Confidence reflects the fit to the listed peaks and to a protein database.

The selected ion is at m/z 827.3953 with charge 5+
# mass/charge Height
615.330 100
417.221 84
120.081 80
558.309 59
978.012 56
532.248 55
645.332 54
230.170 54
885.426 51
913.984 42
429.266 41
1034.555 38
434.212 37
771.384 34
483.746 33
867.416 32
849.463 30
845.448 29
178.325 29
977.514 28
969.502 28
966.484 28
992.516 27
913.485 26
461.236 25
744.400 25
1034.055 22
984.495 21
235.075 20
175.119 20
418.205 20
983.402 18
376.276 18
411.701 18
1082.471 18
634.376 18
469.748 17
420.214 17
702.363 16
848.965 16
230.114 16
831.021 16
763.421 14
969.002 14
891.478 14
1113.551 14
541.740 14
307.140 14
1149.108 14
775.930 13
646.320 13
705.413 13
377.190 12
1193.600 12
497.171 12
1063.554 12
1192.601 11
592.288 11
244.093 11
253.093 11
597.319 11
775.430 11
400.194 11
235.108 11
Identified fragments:
175.119	y1
417.221	y3
532.248	y4
645.332	y5
744.400	y6
845.448	y7
992.516	y8
1063.554	y9
1192.601	y10
775.430	y11 2+
848.965	y12 2+
913.485	y13 2+
977.514	y14 2+
1034.055	y15 2+
429.266	b3
558.309	b4
615.330	b5
702.363	b6
983.402	b8
1082.471	b9
400.194	y3-NH3
969.002	y14-NH3 2+
597.319	b5-H2O
771.384	b7-H3PO4
885.426	b8-H3PO4
984.495	b9-H3PO4
230.114	QT internal
235.108	FS internal
244.093	DQ internal
634.376	EFK(tmt) internal
705.413	FK(tmt)EA internal
763.421	EFK(tmt)E internal
120.081	F immonium
230.170	intact tag
775.930	y11 2+ 13C
849.463	y12 2+ 13C
913.984	y13 2+ 13C
969.502	y14-NH3 2+ 13C
978.012	y14 2+ 13C
1034.555	y15 2+ 13C
1193.600	y10 13C
Proposed peptide: (tmt)-AGAEGSS(ph)NVFSMFDQTQIQEFK(tmt)EAFTVIDQNR
Chance of being right: 0.85
Alternative assignments: other (confidence 0.15)
Modified residues: a TMT 6/10/11-plex tag on the N-terminus, phosphorylation on S7 and a TMT 6/10/11-plex tag on K22
Chemical formula: C172[13C]8H277N44[15N]2O61PS
Theoretical neutral mass: 4131.9655 Da
Error: -6.1 ppm
Explained intensity: 74%
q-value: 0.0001
Protein's organism: Mus musculus
Neutral mass: 4131.940 Da

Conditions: Organism: Mus musculus. Conditions of this sample: strain: C57BL/6J; material: quadriceps muscle; extract: TiO2 phosphopeptide enrichment (acetyl-lysine flow-through); sex: male; mixed groups: young, aged, aged + Corylin, pooled reference. Digested with trypsin. Mass spectrometer: Orbitrap Fusion Lumos.